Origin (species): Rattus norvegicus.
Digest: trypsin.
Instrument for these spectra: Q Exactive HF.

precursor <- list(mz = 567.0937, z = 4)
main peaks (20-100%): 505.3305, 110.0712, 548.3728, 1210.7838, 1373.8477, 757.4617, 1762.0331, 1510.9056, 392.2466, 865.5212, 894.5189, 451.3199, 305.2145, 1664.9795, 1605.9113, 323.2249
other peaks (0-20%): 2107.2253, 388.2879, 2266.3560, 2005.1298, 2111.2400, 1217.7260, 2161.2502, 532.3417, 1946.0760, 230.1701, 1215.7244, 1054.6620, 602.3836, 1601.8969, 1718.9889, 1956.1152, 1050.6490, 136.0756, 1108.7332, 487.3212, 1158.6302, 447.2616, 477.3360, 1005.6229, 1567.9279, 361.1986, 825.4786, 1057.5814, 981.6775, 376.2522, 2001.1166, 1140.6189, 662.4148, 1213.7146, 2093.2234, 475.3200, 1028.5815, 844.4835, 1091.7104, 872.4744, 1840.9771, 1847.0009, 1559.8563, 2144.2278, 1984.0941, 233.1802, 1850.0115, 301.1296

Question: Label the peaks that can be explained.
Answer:
505.3305 b2
110.0712 imm(H)
548.3728 y2
392.2466 b1
451.3199 y1
305.2145 cleaved tag
602.3836 b3
136.0756 imm(Y)
1108.7332 y4
487.3212 b2-18
447.2616 b6(2+)
477.3360 a2
825.4786 internal-YTQK[TMTpro]
662.4148 internal-TQK[TMTpro]
1091.7104 y4-17

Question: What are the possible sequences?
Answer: [TMTpro]-SLPPGHYTQK[TMTpro]PK[TMTpro] [99%]

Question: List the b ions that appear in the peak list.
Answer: b1, b2, b3 and b6.

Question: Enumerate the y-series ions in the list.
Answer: y1, y2 and y4.

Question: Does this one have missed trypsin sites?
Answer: Count: 0.

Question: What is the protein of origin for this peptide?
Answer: OCIA domain-containing protein 1 (Ociad1, Q5XIG4), residues 122 to 133.